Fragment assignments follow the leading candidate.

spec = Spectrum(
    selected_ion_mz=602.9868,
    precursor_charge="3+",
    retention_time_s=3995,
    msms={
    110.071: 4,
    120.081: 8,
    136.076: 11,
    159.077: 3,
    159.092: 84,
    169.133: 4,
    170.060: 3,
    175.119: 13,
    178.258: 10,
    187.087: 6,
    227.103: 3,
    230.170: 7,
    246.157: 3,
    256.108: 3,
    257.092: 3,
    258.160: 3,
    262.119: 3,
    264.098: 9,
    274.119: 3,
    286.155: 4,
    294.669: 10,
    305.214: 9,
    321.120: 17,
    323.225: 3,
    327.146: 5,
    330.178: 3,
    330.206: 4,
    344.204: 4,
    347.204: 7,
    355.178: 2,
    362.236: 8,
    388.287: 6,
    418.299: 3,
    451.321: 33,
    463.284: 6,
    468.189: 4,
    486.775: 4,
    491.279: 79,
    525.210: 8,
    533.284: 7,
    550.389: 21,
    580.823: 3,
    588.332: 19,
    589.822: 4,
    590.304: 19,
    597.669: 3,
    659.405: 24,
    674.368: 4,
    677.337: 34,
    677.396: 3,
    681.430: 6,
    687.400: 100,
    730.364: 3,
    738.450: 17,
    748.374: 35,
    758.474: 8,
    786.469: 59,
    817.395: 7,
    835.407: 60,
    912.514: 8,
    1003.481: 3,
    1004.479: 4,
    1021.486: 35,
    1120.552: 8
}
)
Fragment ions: 175.119 is y1+ +R | 246.157 is y2+ +A | 347.204 is y3+ +T | 533.284 is y4+ +W | 590.304 is y5+ +G | 677.337 is y6+ +S | 748.374 is y7+ +A | 835.407 is y8+ +S | 1021.486 is y9+ +W | 1120.552 is y10+ +V | 362.236 is b1+ +(tmtpro)-G | 491.279 is b2+ +E | 588.332 is b3+ +P | 687.400 is b4+ +V | 786.469 is b5+ +V | 330.178 is y3-NH3+ | 730.364 is y7-H2O+ | 817.395 is y8-H2O+ | 1003.481 is y9-H2O+ | 463.284 is a2+ | 659.405 is a4+ | 758.474 is a5+ | 159.077 is internal SA | 227.103 is internal EP | 256.108 is internal WS-H2O | 258.160 is internal VW-CO | 274.119 is internal WS | 286.155 is internal VW | 159.092 is W immonium | 305.214 is whole tag
First choice: (tmtpro)-GEPVVWSASGWTAR
Assignment confidence: 99%
Mods: a TMTpro tag on the N-terminus | Molecular formula: C76[13C]7H124N20[15N]2O23 | Error: +0.0 ppm | Explained intensity: 73% | Cleavages seen: 13 of 13 | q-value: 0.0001 | From protein: Peptide deformylase, mitochondrial (Pdf, S4R2K0) | Taxon: Mus musculus | Neutral mass: 1805.939 Da | Residues whose order the peaks leave open: none

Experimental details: The analysed material came from Mus musculus. Conditions of this sample: material: heart. Proteolysis: trypsin. Fragmentation by HCD; spectra measured on Orbitrap Fusion Lumos.